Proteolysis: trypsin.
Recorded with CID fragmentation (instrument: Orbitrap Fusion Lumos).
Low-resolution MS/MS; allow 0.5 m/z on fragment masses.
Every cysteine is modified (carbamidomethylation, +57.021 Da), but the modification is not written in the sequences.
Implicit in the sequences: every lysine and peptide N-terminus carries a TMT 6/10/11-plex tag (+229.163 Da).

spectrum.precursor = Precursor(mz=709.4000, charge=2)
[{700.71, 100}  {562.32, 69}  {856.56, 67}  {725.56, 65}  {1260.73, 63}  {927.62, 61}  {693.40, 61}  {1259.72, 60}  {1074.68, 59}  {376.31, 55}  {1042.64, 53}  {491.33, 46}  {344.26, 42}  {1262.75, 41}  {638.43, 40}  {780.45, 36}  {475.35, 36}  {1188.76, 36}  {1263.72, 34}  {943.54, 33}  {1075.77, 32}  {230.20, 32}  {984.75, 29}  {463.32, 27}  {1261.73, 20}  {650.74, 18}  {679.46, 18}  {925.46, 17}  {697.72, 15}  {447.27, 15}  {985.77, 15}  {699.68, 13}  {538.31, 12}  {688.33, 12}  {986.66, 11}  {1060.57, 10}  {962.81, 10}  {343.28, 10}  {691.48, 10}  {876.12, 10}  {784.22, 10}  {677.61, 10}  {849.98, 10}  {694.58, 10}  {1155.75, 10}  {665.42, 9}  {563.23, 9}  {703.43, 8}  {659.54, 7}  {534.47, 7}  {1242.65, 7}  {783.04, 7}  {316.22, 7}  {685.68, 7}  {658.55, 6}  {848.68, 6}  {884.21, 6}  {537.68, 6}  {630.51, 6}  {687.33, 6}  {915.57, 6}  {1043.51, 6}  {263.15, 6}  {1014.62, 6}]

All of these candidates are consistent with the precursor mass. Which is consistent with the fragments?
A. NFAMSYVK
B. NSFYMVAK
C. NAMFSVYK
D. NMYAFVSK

A

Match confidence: 0.99
Assigned peaks:
316.22: a1
344.26: b1
376.31: y1
463.32: a2
475.35: y2
491.33: b2
534.47: a3
562.32: b3
563.23: b3 isotope
638.43: y3
665.42: a4
693.40: b4
694.58: b4 isotope
700.71: parent-H2O++
725.56: y4
780.45: b5
856.56: y5
915.57: a6
925.46: b6-H2O
927.62: y6
943.54: b6
1014.62: a7
1042.64: b7
1043.51: b7 isotope
1074.68: y7
1075.77: y7 isotope